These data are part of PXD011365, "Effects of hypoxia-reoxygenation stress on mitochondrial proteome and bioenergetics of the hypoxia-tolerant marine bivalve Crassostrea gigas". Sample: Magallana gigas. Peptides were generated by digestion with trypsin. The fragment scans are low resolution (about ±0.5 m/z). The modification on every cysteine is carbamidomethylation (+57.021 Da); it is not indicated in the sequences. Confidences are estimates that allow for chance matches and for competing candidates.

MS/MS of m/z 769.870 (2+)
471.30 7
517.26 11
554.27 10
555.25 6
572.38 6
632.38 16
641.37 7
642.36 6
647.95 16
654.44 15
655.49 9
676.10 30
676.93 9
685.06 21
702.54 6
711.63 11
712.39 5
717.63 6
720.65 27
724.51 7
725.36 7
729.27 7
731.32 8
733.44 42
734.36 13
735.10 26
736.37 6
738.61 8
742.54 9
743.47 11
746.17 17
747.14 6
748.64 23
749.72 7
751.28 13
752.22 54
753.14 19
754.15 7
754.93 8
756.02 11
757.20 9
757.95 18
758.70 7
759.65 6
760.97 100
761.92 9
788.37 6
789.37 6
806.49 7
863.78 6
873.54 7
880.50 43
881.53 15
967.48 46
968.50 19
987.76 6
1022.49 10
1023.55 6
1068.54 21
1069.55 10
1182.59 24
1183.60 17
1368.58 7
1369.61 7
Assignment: VAGENTSFTDEQLK [99%]
Modifications: none | Calculated mass: 1537.7260 Da | Intensity explained: 54% | Bonds covered: 9 of 13 | Source protein: Cytochrome P450 2C14 (CGI_10028304, K1Q657) | Protein positions: 204-217 | Residues the ladder does not order: G3-E4, E11-K14
Ions assigned: 471.30 (b5), 517.26 (y4), 554.27 (b6-H2O), 572.38 (b6), 632.38 (y5), 641.37 (b7-H2O), 685.06 (y12++), 720.65 (y13++), 733.44 (y6), 734.36 (y6 isotope), 760.97 (parent-H2O++), 788.37 (b8-H2O), 789.37 (b8-NH3), 806.49 (b8), 880.50 (y7), 881.53 (y7 isotope), 967.48 (y8), 968.50 (y8 isotope), 1022.49 (b10), 1023.55 (b10 isotope), 1068.54 (y9), 1069.55 (y9 isotope), 1182.59 (y10), 1183.60 (y10 isotope), 1368.58 (y12), 1369.61 (y12 isotope)